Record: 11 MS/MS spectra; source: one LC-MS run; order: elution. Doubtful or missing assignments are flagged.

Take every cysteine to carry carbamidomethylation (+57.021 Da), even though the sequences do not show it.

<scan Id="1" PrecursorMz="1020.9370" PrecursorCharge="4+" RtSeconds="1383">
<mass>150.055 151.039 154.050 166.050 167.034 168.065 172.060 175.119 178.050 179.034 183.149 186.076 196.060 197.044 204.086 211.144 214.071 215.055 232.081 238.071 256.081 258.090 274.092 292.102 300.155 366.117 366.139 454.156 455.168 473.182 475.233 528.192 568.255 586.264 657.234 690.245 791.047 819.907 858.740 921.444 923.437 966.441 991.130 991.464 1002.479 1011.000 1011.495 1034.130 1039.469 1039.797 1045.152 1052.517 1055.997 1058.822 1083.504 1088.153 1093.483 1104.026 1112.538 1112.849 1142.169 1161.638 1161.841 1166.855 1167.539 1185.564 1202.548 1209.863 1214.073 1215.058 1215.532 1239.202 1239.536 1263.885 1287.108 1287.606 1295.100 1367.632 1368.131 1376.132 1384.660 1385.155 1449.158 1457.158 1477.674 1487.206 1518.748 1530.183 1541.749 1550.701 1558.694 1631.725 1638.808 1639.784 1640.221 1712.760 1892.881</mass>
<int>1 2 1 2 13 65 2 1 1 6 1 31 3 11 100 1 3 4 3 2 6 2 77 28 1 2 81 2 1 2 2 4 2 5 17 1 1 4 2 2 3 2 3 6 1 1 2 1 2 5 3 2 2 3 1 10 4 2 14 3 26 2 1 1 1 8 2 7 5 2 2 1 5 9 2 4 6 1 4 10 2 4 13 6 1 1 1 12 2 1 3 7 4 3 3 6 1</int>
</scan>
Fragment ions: 168.065 [oxonium HexNAc-2H2O], 175.119 [y_1], 183.149 [a_2], 186.076 [oxonium HexNAc-H2O], 204.086 [oxonium HexNAc], 211.144 [b_2], 258.090 [internal PC], 274.092 [oxonium NeuAc-H2O], 292.102 [oxonium NeuAc], 366.139 [oxonium HexHexNAc], 473.182 [internal PCSQ], 528.192 [oxonium Hex2HexNAc], 568.255 [b_5-18], 586.264 [b_5], 657.234 [oxonium HexHexNAcNeuAc], 1011.000 [Y0^2+], 1011.495 [Y0^2+ iso1], 1112.538 [Y1^2+], 1185.564 [Y1+Fuc^2+], 1214.073 [Y2^2+], 1287.108 [Y2+Fuc^2+], 1287.606 [b_11], 1295.100 [Y3^2+], 1376.132 [Y4^2+], 1457.158 [Y5^2+], 1541.749 [b_14-17]
Best hit: IPCSQPPQIEHGTIN[Glycan:HexNAc4Hex5Fuc1NeuAc1]SSR, 0.90
Formula: C163H266N32O86S | Monoisotopic mass: 4079.7146 Da

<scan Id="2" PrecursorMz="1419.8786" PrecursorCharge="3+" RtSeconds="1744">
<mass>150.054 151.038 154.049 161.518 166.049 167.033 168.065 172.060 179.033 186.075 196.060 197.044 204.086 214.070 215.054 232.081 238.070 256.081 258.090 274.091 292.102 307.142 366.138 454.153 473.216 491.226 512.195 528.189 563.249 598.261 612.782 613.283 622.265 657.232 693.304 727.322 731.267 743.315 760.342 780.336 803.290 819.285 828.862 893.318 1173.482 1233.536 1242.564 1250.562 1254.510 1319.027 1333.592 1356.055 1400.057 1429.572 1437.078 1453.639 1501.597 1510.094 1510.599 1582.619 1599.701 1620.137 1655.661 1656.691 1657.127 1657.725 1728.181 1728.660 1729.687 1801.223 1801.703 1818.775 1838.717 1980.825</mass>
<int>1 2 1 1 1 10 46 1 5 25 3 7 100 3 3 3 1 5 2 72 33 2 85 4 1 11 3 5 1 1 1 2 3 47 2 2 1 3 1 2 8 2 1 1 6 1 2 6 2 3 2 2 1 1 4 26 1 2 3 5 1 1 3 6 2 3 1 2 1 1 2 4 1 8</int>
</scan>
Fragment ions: 168.065 [oxonium HexNAc-2H2O], 186.075 [oxonium HexNAc-H2O], 204.086 [oxonium HexNAc], 274.091 [oxonium NeuAc-H2O], 292.102 [oxonium NeuAc], 307.142 [y_2], 366.138 [oxonium HexHexNAc], 473.216 [y_4-18], 491.226 [y_4], 512.195 [oxonium HexHexNAcFuc], 528.189 [oxonium Hex2HexNAc], 622.265 [y_5], 657.232 [oxonium HexHexNAcNeuAc], 693.304 [y_6], 727.322 [Y1^2+], 743.315 [b_7-17], 760.342 [b_7], 780.336 [y_7], 828.862 [Y2^2+], 1250.562 [Y0], 1453.639 [Y1], 1599.701 [Y1+Fuc], 1818.775 [Y3], 1980.825 [Y4]
Best hit: LGN[Glycan:HexNAc5Hex6Fuc1NeuAc3]WSAMPSCK, 0.90
Formula: C168H269N23O99S2 | Monoisotopic mass: 4256.6163 Da

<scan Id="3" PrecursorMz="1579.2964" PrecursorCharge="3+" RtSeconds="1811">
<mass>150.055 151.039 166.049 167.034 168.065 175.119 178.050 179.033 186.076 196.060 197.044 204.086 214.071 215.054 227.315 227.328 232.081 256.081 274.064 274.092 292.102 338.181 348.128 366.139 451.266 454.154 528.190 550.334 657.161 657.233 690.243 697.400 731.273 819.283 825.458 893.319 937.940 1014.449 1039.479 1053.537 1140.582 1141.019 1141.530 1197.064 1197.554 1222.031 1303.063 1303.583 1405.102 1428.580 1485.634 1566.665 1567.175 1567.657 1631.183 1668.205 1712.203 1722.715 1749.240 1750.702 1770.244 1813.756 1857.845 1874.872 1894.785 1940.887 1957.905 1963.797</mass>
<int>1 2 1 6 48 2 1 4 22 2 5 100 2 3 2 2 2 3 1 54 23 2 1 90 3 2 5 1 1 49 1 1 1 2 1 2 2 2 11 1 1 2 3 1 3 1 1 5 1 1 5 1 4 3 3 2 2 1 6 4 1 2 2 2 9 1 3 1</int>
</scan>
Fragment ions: 168.065 [oxonium HexNAc-2H2O], 175.119 [y_1], 186.076 [oxonium HexNAc-H2O], 204.086 [oxonium HexNAc], 274.092 [oxonium NeuAc-H2O], 292.102 [oxonium NeuAc], 338.181 [y_2], 366.139 [oxonium HexHexNAc], 451.266 [y_3], 528.190 [oxonium Hex2HexNAc], 550.334 [y_4], 657.233 [oxonium HexHexNAcNeuAc], 697.400 [y_5], 825.458 [y_6], 937.940 [Y0^2+], 1039.479 [Y1^2+], 1053.537 [y_8], 1140.582 [y_9], 1141.019 [Y2^2+], 1141.530 [Y2^2+ iso1], 1222.031 [Y3^2+], 1303.063 [Y4^2+], 1874.872 [Y0]
Best hit: YNSQN[Glycan:HexNAc5Hex6NeuAc3]QSNNQFVLYR, 0.90
Formula: C190H295N33O106 | Monoisotopic mass: 4734.8708 Da

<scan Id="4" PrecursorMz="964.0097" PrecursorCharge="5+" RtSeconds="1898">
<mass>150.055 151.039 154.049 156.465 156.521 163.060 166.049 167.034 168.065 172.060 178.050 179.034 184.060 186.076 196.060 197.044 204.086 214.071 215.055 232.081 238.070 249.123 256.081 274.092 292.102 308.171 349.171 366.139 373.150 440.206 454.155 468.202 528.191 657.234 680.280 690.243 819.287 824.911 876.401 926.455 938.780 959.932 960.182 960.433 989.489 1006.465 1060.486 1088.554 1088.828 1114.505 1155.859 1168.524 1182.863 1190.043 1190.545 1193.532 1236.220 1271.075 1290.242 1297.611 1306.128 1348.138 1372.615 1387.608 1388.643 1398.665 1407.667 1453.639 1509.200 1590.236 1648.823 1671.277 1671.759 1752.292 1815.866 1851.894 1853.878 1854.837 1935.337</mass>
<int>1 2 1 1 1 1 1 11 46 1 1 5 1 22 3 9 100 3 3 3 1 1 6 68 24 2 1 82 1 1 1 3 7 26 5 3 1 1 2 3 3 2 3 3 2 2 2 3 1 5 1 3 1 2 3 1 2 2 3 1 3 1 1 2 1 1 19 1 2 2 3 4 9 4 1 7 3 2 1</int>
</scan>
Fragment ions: 168.065 [oxonium HexNAc-2H2O], 186.076 [oxonium HexNAc-H2O], 204.086 [oxonium HexNAc], 274.092 [oxonium NeuAc-H2O], 292.102 [oxonium NeuAc], 308.171 [b_3], 349.171 [y_3], 366.139 [oxonium HexHexNAc], 440.206 [a_4], 468.202 [b_4], 528.191 [oxonium Hex2HexNAc], 657.234 [oxonium HexHexNAcNeuAc], 680.280 [b_6], 876.401 [b_8], 938.780 [Y1^3+], 989.489 [b_9], 1006.465 [Y2^3+], 1060.486 [Y3^3+], 1088.554 [b_10], 1114.505 [Y4^3+], 1168.524 [Y5^3+], 1306.128 [Y0^2+], 1407.667 [Y1^2+], 1509.200 [Y2^2+], 1590.236 [Y3^2+], 1752.292 [Y5^2+]
Best hit: LGHCPDPVLVNGEFSSSGPVN[Glycan:HexNAc4Hex5NeuAc2]VSDK, 0.90
Formula: C196H311N37O100S | Monoisotopic mass: 4815.0109 Da

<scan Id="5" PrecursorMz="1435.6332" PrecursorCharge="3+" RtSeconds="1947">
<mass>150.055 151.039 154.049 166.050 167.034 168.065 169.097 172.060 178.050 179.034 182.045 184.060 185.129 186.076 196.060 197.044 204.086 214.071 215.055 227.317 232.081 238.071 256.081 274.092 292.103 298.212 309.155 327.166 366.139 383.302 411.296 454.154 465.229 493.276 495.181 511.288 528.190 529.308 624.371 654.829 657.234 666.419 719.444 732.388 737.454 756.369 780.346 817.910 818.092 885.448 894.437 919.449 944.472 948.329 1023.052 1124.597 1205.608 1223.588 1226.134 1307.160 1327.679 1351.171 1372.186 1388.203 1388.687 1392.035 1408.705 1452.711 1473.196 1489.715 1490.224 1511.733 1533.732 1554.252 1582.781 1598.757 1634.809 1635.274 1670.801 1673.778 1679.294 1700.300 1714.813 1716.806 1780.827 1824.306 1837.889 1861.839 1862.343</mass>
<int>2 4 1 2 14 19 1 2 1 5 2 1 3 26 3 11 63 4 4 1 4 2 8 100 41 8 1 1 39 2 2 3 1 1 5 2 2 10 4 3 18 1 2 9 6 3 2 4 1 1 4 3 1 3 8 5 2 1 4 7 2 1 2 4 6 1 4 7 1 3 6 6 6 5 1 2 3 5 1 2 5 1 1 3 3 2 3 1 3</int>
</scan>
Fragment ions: nothing assigned
Best hit: none found

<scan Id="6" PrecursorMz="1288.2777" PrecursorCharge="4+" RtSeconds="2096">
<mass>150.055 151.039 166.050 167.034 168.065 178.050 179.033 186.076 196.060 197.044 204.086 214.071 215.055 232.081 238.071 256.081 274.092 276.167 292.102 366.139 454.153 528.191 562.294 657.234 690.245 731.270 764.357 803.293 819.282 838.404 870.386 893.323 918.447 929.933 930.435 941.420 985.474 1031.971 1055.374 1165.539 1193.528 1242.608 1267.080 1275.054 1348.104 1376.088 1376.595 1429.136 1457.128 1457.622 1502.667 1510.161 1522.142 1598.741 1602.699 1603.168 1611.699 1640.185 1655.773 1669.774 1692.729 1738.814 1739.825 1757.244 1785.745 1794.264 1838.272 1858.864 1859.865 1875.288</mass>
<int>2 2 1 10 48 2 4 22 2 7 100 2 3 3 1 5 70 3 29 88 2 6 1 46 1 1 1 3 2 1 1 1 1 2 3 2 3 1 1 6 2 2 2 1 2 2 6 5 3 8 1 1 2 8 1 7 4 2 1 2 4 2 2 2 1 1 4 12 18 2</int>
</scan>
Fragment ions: 168.065 [oxonium HexNAc-2H2O], 186.076 [oxonium HexNAc-H2O], 204.086 [oxonium HexNAc], 274.092 [oxonium NeuAc-H2O], 276.167 [y_2], 292.102 [oxonium NeuAc], 366.139 [oxonium HexHexNAc], 528.191 [oxonium Hex2HexNAc], 562.294 [y_5], 657.234 [oxonium HexHexNAcNeuAc], 838.404 [y_7], 985.474 [y_8], 1165.539 [Y1^2+], 1242.608 [y_11], 1267.080 [Y2^2+], 1348.104 [Y3^2+], 1429.136 [Y4^2+], 1510.161 [Y5^2+], 1598.741 [y_15], 1669.774 [y_16]
Best hit: ENLTAPGSDSAVFFEQGTTR with an N-glycan of about 3023 Da, composition not settled, 0.90

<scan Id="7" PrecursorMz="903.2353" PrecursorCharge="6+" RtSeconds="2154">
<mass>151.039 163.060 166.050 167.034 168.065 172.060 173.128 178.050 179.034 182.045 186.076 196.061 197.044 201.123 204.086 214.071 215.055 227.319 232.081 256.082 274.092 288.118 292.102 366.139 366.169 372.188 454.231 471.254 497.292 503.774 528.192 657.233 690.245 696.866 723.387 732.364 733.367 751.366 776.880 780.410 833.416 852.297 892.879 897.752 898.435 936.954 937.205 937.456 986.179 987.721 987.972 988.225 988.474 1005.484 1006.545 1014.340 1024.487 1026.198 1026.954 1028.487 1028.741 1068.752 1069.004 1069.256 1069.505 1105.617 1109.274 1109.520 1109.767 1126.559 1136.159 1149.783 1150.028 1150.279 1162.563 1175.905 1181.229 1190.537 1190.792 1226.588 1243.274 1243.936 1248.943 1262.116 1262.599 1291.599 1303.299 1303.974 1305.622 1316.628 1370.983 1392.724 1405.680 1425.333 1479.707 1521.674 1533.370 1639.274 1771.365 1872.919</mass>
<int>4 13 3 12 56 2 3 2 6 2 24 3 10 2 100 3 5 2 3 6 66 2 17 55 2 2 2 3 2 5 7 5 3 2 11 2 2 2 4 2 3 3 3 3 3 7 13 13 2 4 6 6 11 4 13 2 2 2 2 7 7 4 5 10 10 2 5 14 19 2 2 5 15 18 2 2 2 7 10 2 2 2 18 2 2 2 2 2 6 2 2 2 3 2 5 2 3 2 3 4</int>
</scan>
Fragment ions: 168.065 [oxonium HexNAc-2H2O], 173.128 [a_2], 186.076 [oxonium HexNAc-H2O], 201.123 [b_2], 204.086 [oxonium HexNAc], 274.092 [oxonium NeuAc-H2O], 288.118 [internal SAE], 292.102 [oxonium NeuAc], 366.139 [oxonium HexHexNAc], 372.188 [b_4], 454.231 [b_5-17], 471.254 [b_5], 497.292 [y_4], 503.774 [y_9^2+], 528.192 [oxonium Hex2HexNAc], 657.233 [oxonium HexHexNAcNeuAc], 696.866 [y_13^2+], 723.387 [y_6], 732.364 [b_7], 751.366 [y_20^3+], 776.880 [y_14^2+], 833.416 [b_8], 936.954 [Y1^4+], 937.205 [Y1^4+ iso1], 937.456 [y_26^3+], 987.721 [Y2^4+], 987.972 [Y2^4+ iso1], 988.225 [Y2^4+ iso2], 988.474 [Y2^4+ iso3], 1005.484 [y_18^2+], 1006.545 [y_9], 1024.487 [y_28^3+], 1068.752 [Y4^4+], 1069.004 [Y4^4+ iso1], 1069.256 [Y4^4+ iso2], 1069.505 [Y4^4+ iso3], 1105.617 [y_10], 1109.274 [Y5^4+], 1109.520 [Y5^4+ iso1], 1109.767 [Y5^4+ iso2], 1126.559 [y_20^2+], 1181.229 [Y0^3+], 1226.588 [y_22^2+], 1248.943 [Y1^3+], 1262.116 [y_23^2+], 1305.622 [y_24^2+], 1316.628 [Y2^3+], 1392.724 [y_13], 1405.680 [y_26^2+], 1771.365 [Y0^2+], 1872.919 [Y1^2+]
Best hit: SLGNVN[Glycan:HexNAc3Hex6NeuAc1]FTVSAEALESQELCGTEVPSVPEHGRK, 0.90
Formula: C221H357N47O107S | Monoisotopic mass: 5413.3660 Da

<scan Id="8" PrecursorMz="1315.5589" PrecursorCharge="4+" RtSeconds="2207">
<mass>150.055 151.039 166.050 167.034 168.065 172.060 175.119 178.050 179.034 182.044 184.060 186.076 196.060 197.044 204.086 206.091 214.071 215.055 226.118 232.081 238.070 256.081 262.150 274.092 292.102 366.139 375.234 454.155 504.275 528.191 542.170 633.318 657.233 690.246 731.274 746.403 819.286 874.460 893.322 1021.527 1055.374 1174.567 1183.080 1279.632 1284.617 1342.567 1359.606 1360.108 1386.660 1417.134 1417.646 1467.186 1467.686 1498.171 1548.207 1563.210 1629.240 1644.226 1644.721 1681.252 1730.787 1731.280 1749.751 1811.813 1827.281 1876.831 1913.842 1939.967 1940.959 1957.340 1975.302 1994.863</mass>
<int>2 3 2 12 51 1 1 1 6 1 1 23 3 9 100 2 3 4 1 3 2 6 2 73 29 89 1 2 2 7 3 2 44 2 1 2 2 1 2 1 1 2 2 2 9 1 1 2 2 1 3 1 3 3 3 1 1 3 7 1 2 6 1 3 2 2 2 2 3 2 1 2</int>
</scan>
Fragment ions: 168.065 [oxonium HexNAc-2H2O], 175.119 [y_1], 186.076 [oxonium HexNAc-H2O], 204.086 [oxonium HexNAc], 262.150 [y_2], 274.092 [oxonium NeuAc-H2O], 292.102 [oxonium NeuAc], 366.139 [oxonium HexHexNAc], 375.234 [y_3], 504.275 [y_4], 528.191 [oxonium Hex2HexNAc], 633.318 [y_5], 657.233 [oxonium HexHexNAcNeuAc], 746.403 [y_6], 874.460 [y_7], 1021.527 [y_8], 1183.080 [Y0^2+], 1279.632 [y_11], 1284.617 [Y1^2+], 1467.186 [Y3^2+], 1467.686 [Y3^2+ iso1], 1548.207 [Y4^2+], 1629.240 [Y5^2+]
Best hit: AALAAFNAQNNGSNFQLEEISR carrying about 2894 Da of N-glycan of unsettled composition, 0.90

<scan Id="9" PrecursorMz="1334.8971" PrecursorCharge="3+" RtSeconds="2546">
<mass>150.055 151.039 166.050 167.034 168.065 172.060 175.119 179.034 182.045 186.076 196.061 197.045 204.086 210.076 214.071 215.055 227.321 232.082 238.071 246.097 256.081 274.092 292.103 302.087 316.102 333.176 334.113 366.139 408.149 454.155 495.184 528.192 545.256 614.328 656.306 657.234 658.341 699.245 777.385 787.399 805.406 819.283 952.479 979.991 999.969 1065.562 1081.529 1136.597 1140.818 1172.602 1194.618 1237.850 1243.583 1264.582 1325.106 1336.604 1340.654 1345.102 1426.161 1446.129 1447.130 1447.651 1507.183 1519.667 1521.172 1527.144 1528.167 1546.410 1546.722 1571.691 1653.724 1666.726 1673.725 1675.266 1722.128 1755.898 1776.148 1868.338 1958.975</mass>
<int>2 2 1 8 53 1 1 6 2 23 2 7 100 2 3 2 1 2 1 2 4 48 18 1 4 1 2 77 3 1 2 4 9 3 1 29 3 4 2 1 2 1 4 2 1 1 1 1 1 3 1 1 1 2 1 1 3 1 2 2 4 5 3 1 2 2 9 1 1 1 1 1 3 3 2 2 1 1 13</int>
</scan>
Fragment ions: 168.065 [oxonium HexNAc-2H2O], 186.076 [oxonium HexNAc-H2O], 204.086 [oxonium HexNAc], 274.092 [oxonium NeuAc-H2O], 292.103 [oxonium NeuAc], 333.176 [y_3], 366.139 [oxonium HexHexNAc], 528.192 [oxonium Hex2HexNAc], 545.256 [y_5], 657.234 [oxonium HexHexNAcNeuAc], 658.341 [y_6], 787.399 [b_8-17], 805.406 [y_7], 952.479 [y_8], 979.991 [Y1^2+], 1065.562 [y_9], 1081.529 [b_10-17], 1136.597 [y_10], 1194.618 [b_11-17], 1243.583 [Y4^2+], 1755.898 [Y0], 1958.975 [Y1]
Best hit: YLGN[Glycan:HexNAc5Hex4NeuAc2]ATAIFFLPDEGK with an M+1 precursor, 0.90
Formula: C169H261N25O85 | Monoisotopic mass: 4000.6869 Da

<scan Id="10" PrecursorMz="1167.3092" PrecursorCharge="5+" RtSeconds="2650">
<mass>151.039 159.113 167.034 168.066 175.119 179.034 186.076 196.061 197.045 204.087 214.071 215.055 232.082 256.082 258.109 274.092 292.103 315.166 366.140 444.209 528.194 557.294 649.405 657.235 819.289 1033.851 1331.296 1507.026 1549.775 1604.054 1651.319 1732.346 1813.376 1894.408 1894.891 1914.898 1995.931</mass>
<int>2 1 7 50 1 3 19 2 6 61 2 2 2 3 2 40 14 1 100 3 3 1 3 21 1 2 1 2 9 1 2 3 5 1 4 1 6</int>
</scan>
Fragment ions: 159.113 [a_2], 168.066 [oxonium HexNAc-2H2O], 175.119 [y_1], 186.076 [oxonium HexNAc-H2O], 204.087 [oxonium HexNAc], 258.109 [internal QE], 274.092 [oxonium NeuAc-H2O], 292.103 [oxonium NeuAc], 315.166 [b_3], 366.140 [oxonium HexHexNAc], 444.209 [b_4], 528.194 [oxonium Hex2HexNAc], 557.294 [b_5], 649.405 [y_5], 657.235 [oxonium HexHexNAcNeuAc], 1549.775 [Y1^2+], 1651.319 [Y2^2+], 1732.346 [Y3^2+], 1813.376 [Y4^2+], 1894.408 [Y5^2+]
Best hit: SVQEIQATFFYFTPN[Glycan:HexNAc6Hex7NeuAc2]KTEDTIFLR with an M+2 precursor, 0.90
Formula: C247H381N39O121 | Monoisotopic mass: 5829.4859 Da

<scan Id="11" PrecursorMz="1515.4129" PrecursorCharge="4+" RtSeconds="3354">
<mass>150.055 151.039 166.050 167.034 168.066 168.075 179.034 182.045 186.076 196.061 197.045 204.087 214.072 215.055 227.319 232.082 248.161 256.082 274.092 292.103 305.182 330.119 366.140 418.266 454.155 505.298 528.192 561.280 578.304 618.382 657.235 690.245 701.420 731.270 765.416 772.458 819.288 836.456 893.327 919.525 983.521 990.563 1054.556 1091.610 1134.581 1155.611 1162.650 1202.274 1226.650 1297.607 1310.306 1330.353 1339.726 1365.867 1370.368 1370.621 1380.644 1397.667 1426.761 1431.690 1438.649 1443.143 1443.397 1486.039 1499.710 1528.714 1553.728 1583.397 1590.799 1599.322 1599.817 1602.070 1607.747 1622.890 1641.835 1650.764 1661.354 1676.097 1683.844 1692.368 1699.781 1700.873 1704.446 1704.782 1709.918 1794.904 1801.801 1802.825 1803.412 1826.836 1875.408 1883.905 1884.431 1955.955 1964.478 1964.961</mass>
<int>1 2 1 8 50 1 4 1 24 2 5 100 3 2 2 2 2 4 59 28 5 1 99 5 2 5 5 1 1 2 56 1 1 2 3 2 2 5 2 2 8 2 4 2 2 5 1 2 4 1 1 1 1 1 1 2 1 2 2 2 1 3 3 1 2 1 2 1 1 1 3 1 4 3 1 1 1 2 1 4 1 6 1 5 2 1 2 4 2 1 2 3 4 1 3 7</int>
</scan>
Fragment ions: 168.066 [oxonium HexNAc-2H2O], 186.076 [oxonium HexNAc-H2O], 204.087 [oxonium HexNAc], 248.161 [y_2], 274.092 [oxonium NeuAc-H2O], 292.103 [oxonium NeuAc], 305.182 [y_3], 366.140 [oxonium HexHexNAc], 418.266 [y_4], 505.298 [y_5], 528.192 [oxonium Hex2HexNAc], 561.280 [b_5-17], 578.304 [b_5], 618.382 [y_6], 657.235 [oxonium HexHexNAcNeuAc], 701.420 [y_7-64], 765.416 [y_7], 772.458 [y_8-64], 836.456 [y_8], 919.525 [y_9-64], 983.521 [y_9], 990.563 [y_10-64], 1054.556 [y_10], 1091.610 [y_11-64], 1155.611 [y_11], 1162.650 [y_12-64], 1226.650 [y_12], 1339.726 [y_13], 1426.761 [y_14], 1599.322 [Y0^2+], 1599.817 [Y0^2+ iso1], 1622.890 [y_16], 1700.873 [Y1^2+], 1709.918 [y_17]
Best hit: QLAHQSN[Glycan:HexNAc5Hex6NeuAc3]STNIFFSPVSIATAFAM[Oxidation]LSLGTK, 0.90
Formula: C252H401N45O123S | Monoisotopic mass: 6057.6227 Da

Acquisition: Conditions of this sample: material: plasma. Proteins were cut into peptides with trypsin. Tandem mass spectra were obtained by HCD.